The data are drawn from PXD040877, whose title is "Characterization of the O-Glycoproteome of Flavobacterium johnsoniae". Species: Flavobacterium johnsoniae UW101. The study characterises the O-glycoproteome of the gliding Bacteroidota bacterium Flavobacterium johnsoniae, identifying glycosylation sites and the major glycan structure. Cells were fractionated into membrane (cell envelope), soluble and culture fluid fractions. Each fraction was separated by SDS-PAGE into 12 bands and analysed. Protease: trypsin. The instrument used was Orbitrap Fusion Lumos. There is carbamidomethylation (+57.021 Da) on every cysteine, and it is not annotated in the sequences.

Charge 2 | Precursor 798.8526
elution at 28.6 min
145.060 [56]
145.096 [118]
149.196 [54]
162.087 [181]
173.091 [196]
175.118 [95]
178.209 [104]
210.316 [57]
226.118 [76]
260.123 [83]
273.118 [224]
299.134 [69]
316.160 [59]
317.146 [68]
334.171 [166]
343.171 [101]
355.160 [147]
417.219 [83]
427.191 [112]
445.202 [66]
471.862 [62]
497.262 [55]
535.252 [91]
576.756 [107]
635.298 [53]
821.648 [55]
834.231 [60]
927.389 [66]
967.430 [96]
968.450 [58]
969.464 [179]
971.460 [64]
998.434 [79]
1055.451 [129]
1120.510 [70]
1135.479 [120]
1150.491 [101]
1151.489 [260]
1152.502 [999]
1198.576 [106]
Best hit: TASGQPGAEYW[+31.9898]QNR (90%)
Formula: C67H97N21O25 | Share of listed intensity explained: 59% | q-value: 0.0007 | Source protein: Aminopeptidase N-like protein peptidase family M1 (Fjoh_3437, A5FEB2) | Location: 58-71 | Protein's organism: Flavobacterium johnsoniae
Assigned peaks: 175.118 -> y1 +R | 417.219 -> y3 +QN | 927.389 -> y6 +EYW[+31.9898] | 998.434 -> y7 +A | 1055.451 -> y8 +G | 1152.502 -> y9 +P | 576.756 -> y9^2 | 173.091 -> b2 +TA | 260.123 -> b3 +S | 317.146 -> b4 +G | 445.202 -> b5 +Q | 1135.479 -> y9-NH3 | 299.134 -> b4-H2O | 427.191 -> b5-H2O | 145.096 -> a2 | 145.060 -> internal SG | 226.118 -> internal QP | 273.118 -> internal SGQ | 355.160 -> internal PGAE